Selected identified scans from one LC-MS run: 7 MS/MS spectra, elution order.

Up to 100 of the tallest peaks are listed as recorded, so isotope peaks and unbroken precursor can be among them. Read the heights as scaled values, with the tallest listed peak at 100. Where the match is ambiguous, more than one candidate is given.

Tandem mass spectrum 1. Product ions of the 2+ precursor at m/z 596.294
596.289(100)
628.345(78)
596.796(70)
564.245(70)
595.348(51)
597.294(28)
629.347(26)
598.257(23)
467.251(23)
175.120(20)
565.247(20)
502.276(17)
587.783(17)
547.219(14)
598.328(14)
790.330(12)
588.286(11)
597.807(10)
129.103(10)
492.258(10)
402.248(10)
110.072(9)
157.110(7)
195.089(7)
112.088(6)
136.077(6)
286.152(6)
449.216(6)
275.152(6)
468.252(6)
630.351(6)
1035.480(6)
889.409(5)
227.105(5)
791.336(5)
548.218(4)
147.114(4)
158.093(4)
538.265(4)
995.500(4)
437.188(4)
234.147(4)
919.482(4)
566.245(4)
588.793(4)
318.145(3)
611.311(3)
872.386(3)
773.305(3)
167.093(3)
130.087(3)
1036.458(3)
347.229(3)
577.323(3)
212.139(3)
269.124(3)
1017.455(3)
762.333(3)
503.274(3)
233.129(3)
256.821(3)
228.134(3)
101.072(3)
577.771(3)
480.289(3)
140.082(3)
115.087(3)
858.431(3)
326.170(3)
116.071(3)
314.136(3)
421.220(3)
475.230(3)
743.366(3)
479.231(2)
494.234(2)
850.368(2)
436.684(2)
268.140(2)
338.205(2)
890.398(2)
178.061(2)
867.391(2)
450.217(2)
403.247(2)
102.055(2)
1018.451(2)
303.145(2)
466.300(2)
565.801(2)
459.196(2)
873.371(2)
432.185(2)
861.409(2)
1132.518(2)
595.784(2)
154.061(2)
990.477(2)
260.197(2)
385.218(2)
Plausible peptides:
* RYEDPEVQR: confident
Chemical formula: C50H78N16O18 | Intensity explained: 41% | Backbone bonds with an ion: 6 of 8
Fragment ions: [(101.072, "immonium Q"), (102.055, "immonium E"), (112.088, "immonium R-17"), (136.077, "immonium Y"), (157.110, "y1-18"), (158.093, "y1-17"), (175.120, "y1"), (227.105, "int PE"), (228.134, "int VQ"), (286.152, "y2-17"), (303.145, "b2-17"), (326.170, "int PEV"), (385.218, "y3-17"), (402.248, "y3"), (421.220, "a3"), (449.216, "b3"), (450.217, "b3 iso1"), (547.219, "b4-17"), (548.218, "b4-17 iso1"), (564.245, "b4"), (565.247, "b4 iso1"), (566.245, "b4 iso2"), (587.783, "p-17^2"), (588.286, "p-17^2 iso1"), (588.793, "p-17^2 iso2"), (611.311, "y5-17"), (628.345, "y5"), (629.347, "y5 iso1"), (630.351, "y5 iso2"), (743.366, "y6"), (861.409, "a7"), (872.386, "b7-17"), (889.409, "b7"), (1035.480, "y8")]

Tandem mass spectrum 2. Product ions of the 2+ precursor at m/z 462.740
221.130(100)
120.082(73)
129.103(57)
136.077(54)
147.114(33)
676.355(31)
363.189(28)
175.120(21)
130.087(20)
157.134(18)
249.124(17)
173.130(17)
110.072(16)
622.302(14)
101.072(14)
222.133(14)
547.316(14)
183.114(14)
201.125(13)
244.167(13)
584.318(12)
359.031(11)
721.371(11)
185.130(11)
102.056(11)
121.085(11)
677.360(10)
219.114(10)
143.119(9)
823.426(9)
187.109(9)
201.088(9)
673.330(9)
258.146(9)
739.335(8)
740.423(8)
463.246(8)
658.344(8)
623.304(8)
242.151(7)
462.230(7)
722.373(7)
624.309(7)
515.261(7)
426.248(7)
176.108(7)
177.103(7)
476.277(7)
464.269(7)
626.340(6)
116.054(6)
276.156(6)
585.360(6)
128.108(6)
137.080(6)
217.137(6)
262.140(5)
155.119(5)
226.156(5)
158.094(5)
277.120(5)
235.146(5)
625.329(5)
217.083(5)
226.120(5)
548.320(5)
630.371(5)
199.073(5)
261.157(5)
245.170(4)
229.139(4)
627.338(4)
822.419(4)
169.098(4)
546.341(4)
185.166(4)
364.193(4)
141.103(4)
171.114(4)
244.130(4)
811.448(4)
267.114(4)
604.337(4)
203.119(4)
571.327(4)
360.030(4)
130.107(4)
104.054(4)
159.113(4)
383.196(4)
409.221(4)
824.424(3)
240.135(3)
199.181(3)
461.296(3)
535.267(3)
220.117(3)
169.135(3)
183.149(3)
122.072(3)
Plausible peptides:
* TFEAISEK: confident
Chemical formula: C41H65N9O15 | Intensity explained: 45% | Backbone bonds with an ion: 7 of 7
Fragment ions: [(102.056, "immonium E"), (120.082, "immonium F"), (121.085, "immonium F iso1"), (129.103, "y1-18"), (130.087, "y1-17"), (130.107, "y1-18 iso1"), (147.114, "y1"), (221.130, "a2"), (222.133, "a2 iso1"), (249.124, "b2"), (258.146, "y2-18"), (276.156, "y2"), (363.189, "y3"), (364.193, "y3 iso1"), (476.277, "y4"), (547.316, "y5"), (548.320, "y5 iso1"), (658.344, "y6-18"), (676.355, "y6"), (677.360, "y6 iso1"), (823.426, "y7"), (824.424, "y7 iso1")]

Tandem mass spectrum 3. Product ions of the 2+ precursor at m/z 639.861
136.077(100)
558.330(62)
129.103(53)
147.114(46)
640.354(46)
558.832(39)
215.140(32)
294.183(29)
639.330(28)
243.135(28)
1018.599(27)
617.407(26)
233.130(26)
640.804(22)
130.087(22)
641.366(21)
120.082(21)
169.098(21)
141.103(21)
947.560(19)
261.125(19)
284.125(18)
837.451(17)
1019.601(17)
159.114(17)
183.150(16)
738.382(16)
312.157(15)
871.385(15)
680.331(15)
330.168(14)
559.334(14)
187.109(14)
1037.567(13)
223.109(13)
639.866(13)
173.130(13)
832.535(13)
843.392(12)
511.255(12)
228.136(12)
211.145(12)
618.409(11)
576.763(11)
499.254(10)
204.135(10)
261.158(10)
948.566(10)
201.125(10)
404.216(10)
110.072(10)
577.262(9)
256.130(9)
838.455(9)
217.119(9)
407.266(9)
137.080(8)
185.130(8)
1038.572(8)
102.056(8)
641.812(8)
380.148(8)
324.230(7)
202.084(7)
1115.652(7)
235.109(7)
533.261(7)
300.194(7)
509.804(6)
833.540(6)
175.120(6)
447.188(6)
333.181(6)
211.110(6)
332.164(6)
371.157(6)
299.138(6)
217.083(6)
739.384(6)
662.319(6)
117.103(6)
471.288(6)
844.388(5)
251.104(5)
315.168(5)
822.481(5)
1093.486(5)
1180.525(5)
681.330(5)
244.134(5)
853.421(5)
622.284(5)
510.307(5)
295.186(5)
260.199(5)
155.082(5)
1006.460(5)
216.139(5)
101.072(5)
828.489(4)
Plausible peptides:
* YPADSKPILFK: confident
Chemical formula: C62H95N13O16 | Intensity explained: 48% | Backbone bonds with an ion: 8 of 10
Fragment ions: [(120.082, "immonium F"), (129.103, "y1-18"), (130.087, "y1-17"), (136.077, "immonium Y"), (137.080, "immonium Y iso1"), (147.114, "y1"), (233.130, "a2"), (261.125, "b2"), (284.125, "int PAD"), (294.183, "y2"), (295.186, "y2 iso1"), (324.230, "int PIL"), (332.164, "b3"), (371.157, "int PADS"), (407.266, "y3"), (447.188, "b4"), (499.254, "int PADSK"), (509.804, "y9^2"), (510.307, "y9^2 iso1"), (558.330, "y10^2"), (558.832, "y10^2 iso1"), (559.334, "y10^2 iso2"), (617.407, "y5"), (618.409, "y5 iso1"), (639.866, "p^2"), (662.319, "b6"), (832.535, "y7"), (833.540, "y7 iso1"), (947.560, "y8"), (948.566, "y8 iso1"), (1018.599, "y9"), (1019.601, "y9 iso1"), (1115.652, "y10")]
Looks chimeric with: VSSYYFEAEGK [z=2] - b2 187.109, y2 204.135, y3 333.181, y4 404.216, y5 533.261, y6 680.331, y7 843.392, y8 1006.460, y9 1093.486, y10 1180.525

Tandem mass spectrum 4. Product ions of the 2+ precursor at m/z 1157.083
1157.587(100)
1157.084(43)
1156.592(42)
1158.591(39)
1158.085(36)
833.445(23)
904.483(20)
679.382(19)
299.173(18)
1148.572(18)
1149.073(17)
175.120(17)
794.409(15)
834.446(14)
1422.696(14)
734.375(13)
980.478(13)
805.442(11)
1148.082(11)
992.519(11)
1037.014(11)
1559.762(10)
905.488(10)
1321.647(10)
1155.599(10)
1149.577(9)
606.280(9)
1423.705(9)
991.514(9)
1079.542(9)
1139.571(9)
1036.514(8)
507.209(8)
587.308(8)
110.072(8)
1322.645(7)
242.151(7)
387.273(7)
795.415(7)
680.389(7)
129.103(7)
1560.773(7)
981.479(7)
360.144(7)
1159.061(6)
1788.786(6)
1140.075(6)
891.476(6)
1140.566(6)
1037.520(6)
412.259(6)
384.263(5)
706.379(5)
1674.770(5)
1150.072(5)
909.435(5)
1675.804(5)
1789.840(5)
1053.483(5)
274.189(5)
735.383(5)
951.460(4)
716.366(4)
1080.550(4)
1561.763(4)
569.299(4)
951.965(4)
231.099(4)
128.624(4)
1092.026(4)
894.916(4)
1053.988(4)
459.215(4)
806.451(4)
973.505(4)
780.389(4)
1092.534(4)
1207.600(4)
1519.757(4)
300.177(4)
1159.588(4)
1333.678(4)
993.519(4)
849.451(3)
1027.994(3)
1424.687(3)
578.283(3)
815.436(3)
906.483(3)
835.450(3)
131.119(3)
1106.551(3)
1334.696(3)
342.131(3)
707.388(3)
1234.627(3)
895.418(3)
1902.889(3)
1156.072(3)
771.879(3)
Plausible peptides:
* LQGLLNDHTNQVADDYEIVR: confident
Chemical formula: C99H157N29O35 | Intensity explained: 64% | Backbone bonds with an ion: 17 of 19
Fragment ions: [(110.072, "immonium H"), (175.120, "y1"), (242.151, "b2"), (274.189, "y2"), (299.173, "b3"), (300.177, "b3 iso1"), (384.263, "a4"), (387.273, "y3"), (412.259, "b4"), (679.382, "y5"), (680.389, "y5 iso1"), (780.389, "y13^2"), (794.409, "y6"), (795.415, "y6 iso1"), (891.476, "b8"), (894.916, "y15^2"), (895.418, "y15^2 iso1"), (909.435, "y7"), (951.460, "y16^2"), (951.965, "y16^2 iso1"), (980.478, "y8"), (981.479, "y8 iso1"), (992.519, "b9"), (993.519, "b9 iso1"), (1027.994, "y18-17^2"), (1036.514, "y18^2"), (1037.014, "y18^2 iso1"), (1037.520, "y18^2 iso2"), (1079.542, "y9"), (1080.550, "y9 iso1"), (1092.026, "y19-17^2"), (1092.534, "y19-17^2 iso1"), (1106.551, "b10"), (1148.082, "p-18^2"), (1148.572, "p-17^2"), (1149.073, "p-17^2 iso1"), (1149.577, "p-17^2 iso2"), (1150.072, "p-17^2 iso3"), (1157.084, "p^2"), (1157.587, "p^2 iso1"), (1158.085, "p^2 iso2"), (1158.591, "p^2 iso3"), (1207.600, "y10"), (1234.627, "b11"), (1321.647, "y11"), (1322.645, "y11 iso1"), (1333.678, "b12"), (1422.696, "y12"), (1423.705, "y12 iso1"), (1519.757, "b14"), (1559.762, "y13"), (1560.773, "y13 iso1"), (1674.770, "y14")]

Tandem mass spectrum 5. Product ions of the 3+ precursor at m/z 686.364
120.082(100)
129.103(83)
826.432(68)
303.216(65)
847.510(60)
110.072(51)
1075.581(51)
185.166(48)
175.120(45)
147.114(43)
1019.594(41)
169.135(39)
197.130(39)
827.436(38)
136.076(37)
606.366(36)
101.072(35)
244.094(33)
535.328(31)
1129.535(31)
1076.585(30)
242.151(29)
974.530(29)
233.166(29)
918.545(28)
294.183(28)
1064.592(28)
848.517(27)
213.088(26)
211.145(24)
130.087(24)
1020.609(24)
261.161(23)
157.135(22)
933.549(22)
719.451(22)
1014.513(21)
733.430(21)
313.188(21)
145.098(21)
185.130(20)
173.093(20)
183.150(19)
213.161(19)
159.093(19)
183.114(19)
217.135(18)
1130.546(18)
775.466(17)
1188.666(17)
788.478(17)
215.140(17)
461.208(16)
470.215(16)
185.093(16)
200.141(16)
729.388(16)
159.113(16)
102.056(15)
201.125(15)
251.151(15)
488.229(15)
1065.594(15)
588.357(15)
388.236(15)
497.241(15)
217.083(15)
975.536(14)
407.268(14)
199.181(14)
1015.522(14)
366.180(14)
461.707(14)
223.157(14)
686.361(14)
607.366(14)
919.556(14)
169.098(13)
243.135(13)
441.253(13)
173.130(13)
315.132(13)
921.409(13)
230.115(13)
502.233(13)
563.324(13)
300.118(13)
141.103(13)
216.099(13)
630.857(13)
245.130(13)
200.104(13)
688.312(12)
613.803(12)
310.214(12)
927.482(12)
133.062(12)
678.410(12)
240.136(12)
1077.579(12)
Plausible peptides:
* EKHDDLNSVTAGALAGALFK: confident
Chemical formula: C90H145N25O30 | Intensity explained: 34% | Backbone bonds with an ion: 10 of 19
Fragment ions: [(102.056, "a1"), (110.072, "immonium H"), (120.082, "immonium F"), (129.103, "y1-18"), (130.087, "y1-17"), (147.114, "y1"), (200.104, "int AGA"), (230.115, "int TAG"), (240.136, "b2-18"), (242.151, "int GAL"), (294.183, "y2"), (313.188, "int AGAL"), (407.268, "y3"), (461.208, "b8-18^2"), (461.707, "b8-18^2 iso1"), (470.215, "b8^2"), (535.328, "y5"), (606.366, "y6"), (607.366, "y6 iso1"), (686.361, "p^3"), (719.451, "y7"), (847.510, "y9"), (848.517, "y9 iso1"), (918.545, "y10"), (919.556, "y10 iso1"), (921.409, "b8-18"), (1019.594, "y11"), (1188.666, "y13-17")]

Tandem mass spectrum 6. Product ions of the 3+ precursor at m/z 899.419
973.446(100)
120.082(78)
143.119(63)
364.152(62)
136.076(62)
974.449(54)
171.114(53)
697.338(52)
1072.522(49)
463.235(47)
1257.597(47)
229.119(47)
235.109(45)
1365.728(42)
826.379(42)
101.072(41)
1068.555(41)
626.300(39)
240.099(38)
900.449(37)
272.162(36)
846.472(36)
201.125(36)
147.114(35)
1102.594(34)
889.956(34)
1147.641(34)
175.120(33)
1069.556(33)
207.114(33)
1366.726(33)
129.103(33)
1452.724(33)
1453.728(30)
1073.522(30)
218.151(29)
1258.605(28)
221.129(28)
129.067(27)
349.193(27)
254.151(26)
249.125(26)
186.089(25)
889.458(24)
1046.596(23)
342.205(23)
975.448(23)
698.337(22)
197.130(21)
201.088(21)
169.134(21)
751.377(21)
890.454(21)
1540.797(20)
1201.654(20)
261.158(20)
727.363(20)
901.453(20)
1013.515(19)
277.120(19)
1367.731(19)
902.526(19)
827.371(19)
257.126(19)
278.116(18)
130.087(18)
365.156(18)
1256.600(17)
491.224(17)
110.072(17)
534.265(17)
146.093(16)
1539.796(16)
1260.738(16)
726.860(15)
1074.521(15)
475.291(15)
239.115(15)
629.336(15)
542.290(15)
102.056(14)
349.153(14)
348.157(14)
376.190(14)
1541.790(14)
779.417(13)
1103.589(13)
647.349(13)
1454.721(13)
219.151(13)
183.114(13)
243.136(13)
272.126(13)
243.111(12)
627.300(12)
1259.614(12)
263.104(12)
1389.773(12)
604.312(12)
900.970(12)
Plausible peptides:
* AVTFDLYGDGASNQGQVFEAYNMAK: confident
Chemical formula: C119H174N30O40S | Intensity explained: 48% | Backbone bonds with an ion: 14 of 24
Fragment ions: [(101.072, "immonium Q"), (102.056, "immonium E"), (120.082, "immonium F"), (129.103, "y1-18"), (130.087, "y1-17"), (136.076, "immonium Y"), (143.119, "a2"), (147.114, "y1"), (171.114, "b2"), (201.125, "y2-17"), (218.151, "y2"), (254.151, "b3-18"), (272.162, "b3"), (348.157, "int FEA"), (349.153, "int AYN"), (349.193, "y3"), (364.152, "int TFD"), (365.156, "int TFD iso1"), (376.190, "int FDL"), (463.235, "y4"), (534.265, "b5"), (626.300, "y5"), (627.300, "y5 iso1"), (629.336, "b6-18"), (647.349, "b6"), (697.338, "y6"), (698.337, "y6 iso1"), (826.379, "y7"), (973.446, "y8"), (974.449, "y8 iso1"), (975.448, "y8 iso2"), (1072.522, "y9"), (1073.522, "y9 iso1"), (1074.521, "y9 iso2"), (1257.597, "y11"), (1258.605, "y11 iso1"), (1259.614, "y11 iso2")]

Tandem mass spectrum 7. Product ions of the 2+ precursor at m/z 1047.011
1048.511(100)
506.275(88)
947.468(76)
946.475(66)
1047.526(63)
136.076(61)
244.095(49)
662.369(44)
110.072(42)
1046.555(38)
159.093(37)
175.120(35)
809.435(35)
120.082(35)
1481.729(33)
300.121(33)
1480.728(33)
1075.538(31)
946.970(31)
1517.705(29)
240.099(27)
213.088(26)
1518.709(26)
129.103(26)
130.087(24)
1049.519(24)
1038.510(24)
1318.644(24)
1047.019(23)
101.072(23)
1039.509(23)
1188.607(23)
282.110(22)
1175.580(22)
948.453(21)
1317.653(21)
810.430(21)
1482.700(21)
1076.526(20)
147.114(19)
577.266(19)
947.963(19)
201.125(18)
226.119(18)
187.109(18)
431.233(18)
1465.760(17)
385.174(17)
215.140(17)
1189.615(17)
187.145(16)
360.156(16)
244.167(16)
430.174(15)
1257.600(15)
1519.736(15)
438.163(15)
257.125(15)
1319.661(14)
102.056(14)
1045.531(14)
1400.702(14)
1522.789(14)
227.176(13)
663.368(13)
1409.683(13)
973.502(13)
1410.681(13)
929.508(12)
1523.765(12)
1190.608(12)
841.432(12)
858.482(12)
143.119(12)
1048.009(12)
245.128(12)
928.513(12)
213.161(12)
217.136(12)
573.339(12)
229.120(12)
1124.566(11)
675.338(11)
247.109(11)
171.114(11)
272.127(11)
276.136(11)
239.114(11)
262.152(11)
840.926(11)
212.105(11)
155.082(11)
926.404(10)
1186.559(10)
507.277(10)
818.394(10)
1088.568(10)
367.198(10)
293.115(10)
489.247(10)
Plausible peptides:
* EAPDSIYELEHFGVPFSR: confident
Chemical formula: C96H137N23O30 | Intensity explained: 35% | Backbone bonds with an ion: 11 of 17
Fragment ions: [(102.056, "a1"), (110.072, "immonium H"), (120.082, "immonium F"), (136.076, "immonium Y"), (175.120, "y1"), (245.128, "y2-17"), (262.152, "y2"), (282.110, "int PDS-18"), (300.121, "int PDS"), (431.233, "int VPFS"), (489.247, "y4-17"), (506.275, "y4"), (507.277, "y4 iso1"), (662.369, "y6"), (663.368, "y6 iso1"), (809.435, "y7"), (840.926, "y14^2"), (841.432, "y14^2 iso1"), (946.475, "y8"), (1038.510, "p-17^2"), (1075.538, "y9"), (1188.607, "y10"), (1189.615, "y10 iso1"), (1190.608, "y10 iso2"), (1317.653, "y11"), (1480.728, "y12"), (1481.729, "y12 iso1")]

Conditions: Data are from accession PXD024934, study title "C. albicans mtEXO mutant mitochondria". The specimen is from Candida albicans. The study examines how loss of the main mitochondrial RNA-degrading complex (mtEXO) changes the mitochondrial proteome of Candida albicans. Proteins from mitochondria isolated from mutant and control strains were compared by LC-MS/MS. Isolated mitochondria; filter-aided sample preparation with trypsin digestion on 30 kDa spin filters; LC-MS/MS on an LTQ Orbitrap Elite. The sample: material: isolated mitochondria; extract: FASP trypsin digest. Proteins were subjected to digestion with trypsin. Mass spectrometer: LTQ Orbitrap Elite. Fragmentation method: HCD.